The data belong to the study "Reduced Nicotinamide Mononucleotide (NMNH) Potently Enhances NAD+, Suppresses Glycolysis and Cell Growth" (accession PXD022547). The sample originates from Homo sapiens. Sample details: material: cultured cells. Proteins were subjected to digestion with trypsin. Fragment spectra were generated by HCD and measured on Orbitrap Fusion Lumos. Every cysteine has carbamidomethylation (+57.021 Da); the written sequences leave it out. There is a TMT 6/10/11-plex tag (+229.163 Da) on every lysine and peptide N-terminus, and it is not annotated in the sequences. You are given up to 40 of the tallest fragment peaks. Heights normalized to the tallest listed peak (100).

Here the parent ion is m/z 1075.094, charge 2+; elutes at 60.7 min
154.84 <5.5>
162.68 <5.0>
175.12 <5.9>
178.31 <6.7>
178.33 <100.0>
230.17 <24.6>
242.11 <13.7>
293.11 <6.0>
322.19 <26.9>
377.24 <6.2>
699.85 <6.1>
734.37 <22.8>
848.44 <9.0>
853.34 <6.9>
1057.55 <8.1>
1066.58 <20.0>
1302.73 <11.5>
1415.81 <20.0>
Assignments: 322.19 is y2, 230.17 is whole tag, 734.37 is b5, 1066.58 is precursor-NH3 2+, 1302.73 is y9, 377.24 is b1, 175.12 is y1
Candidate: FGQGDLPKPINSDFR
Reliability: 90%
Mods: only the fixed ones; Chemical formula: C92[13C]8H155N23[15N]2O27; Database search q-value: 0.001; Protein match: E3 SUMO-protein ligase RanBP2 (RANBP2, P49792); Protein's organism: Homo sapiens; Precursor neutral mass: 2148.173 Da; Order taken from the database: G2-D5, P7-D13